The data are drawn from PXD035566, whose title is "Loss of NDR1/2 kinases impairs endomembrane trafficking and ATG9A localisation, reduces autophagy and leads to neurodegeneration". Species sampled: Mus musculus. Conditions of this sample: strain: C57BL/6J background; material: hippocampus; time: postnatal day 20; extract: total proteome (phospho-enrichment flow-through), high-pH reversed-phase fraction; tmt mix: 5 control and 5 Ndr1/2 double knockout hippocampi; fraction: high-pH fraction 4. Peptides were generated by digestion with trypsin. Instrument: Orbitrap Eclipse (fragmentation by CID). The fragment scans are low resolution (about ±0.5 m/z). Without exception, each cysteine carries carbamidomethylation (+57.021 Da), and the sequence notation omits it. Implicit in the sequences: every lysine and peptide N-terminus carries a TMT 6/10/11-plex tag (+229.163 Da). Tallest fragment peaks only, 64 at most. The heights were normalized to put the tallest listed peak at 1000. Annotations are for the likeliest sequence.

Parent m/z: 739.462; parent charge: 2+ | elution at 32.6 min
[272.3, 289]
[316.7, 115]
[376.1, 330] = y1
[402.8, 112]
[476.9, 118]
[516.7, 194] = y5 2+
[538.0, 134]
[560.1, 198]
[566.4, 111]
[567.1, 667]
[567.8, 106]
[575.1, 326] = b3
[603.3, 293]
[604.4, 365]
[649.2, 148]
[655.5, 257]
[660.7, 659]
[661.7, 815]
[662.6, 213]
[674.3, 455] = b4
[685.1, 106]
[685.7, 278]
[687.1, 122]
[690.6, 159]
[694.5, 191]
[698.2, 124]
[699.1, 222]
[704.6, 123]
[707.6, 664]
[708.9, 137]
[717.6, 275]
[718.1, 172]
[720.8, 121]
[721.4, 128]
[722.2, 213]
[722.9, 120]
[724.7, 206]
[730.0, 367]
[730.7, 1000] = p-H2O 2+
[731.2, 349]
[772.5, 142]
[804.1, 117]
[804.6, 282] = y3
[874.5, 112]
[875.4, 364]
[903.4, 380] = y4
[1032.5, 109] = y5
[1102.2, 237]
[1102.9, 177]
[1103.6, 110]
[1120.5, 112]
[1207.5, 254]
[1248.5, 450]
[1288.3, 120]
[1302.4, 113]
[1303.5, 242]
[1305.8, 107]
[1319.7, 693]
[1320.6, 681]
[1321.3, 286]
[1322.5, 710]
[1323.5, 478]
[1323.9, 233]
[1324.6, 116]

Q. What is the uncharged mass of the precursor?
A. From (m/z − 1.00728) × 2 we get 1476.909 Da.

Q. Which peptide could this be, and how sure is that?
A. SEEVAKK
How sure: 90%